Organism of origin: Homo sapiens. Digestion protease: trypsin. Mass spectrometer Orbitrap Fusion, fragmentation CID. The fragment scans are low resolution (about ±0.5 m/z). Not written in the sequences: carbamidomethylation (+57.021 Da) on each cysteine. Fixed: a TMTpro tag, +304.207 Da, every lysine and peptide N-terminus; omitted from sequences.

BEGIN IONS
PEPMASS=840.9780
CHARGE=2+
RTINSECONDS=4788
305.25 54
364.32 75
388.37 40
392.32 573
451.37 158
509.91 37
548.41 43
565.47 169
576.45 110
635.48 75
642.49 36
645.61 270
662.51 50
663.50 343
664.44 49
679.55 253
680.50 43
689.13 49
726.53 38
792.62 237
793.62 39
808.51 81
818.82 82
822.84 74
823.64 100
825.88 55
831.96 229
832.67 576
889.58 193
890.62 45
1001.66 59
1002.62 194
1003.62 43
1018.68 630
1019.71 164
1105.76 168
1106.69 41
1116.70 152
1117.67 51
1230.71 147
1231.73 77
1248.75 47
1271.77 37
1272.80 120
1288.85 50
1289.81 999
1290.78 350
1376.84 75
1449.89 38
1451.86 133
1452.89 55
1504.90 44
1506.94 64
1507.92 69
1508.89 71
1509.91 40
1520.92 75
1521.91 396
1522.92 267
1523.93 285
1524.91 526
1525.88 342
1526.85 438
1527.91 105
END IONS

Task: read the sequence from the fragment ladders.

The precursor ion at m/z 840.9780 carries charge 2+, so its neutral mass is 1679.941 Da.

y ladder (C-terminus first), start = water + proton (19.018):
y1 451.37: +432.35 = K(+304.21)
y2 565.47: +114.10 = N
y3 679.55: +114.08 = N
y4 792.62: +113.07 = L/I
y6 1018.68: +226.06 = a gap that could be E + P, or L/I + L/I
y7 1105.76: +87.08 = S
y9 1289.81: +184.05 = a gap that could be A + L/I, or P + S
MH+ minus the last y ion: 391.14 = S with the terminal +304.21

Take a proton (1.007) as the start and read the b series from the N-terminus:
b1 392.32: +391.31 = S with the terminal +304.21
b3 576.45: +184.13 = a gap that could be A + L/I, or P + S
b4 663.50: +87.05 = S
b6 889.58: +226.08 = a gap that could be E + P, or L/I + L/I
b7 1002.62: +113.04 = L/I
b8 1116.70: +114.08 = N
b9 1230.71: +114.01 = N
What is left from the last b ion to MH+ less water: 432.23 = K(+304.21)

These singly charged ions give only part of the sequence: S[184.13]S[226.08]LNNK. Each L may be isoleucine.

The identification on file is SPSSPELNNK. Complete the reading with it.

PS weighs 184.085, for the gap of 184.13.
PE weighs 226.095, for the gap of 226.08.
Whole peptide: calculated 1679.934 Da, measured 1679.941.

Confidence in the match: almost certain
Matched peaks: a1 = 364.32, b1 = 392.32, y1 = 451.37, y6++ = 509.91, y2 = 565.47, b3 = 576.45, a4 = 635.48, y9++ = 645.61, y3-NH3 = 662.51, b4 = 663.50, b4 13C = 664.44, y3 = 679.55, y3 13C = 680.50, y4 = 792.62, y4 13C = 793.62, precursor-H2O++ = 831.96, b6 = 889.58, b6 13C = 890.62, y6-NH3 = 1001.66, b7 = 1002.62, b7 13C = 1003.62, y6 = 1018.68, y6 13C = 1019.71, y7 = 1105.76, y7 13C = 1106.69, b8 = 1116.70, b8 13C = 1117.67, b9 = 1230.71, b9 13C = 1231.73, y9-H2O = 1271.77, y9-NH3 = 1272.80, y9 = 1289.81, y9 13C = 1290.78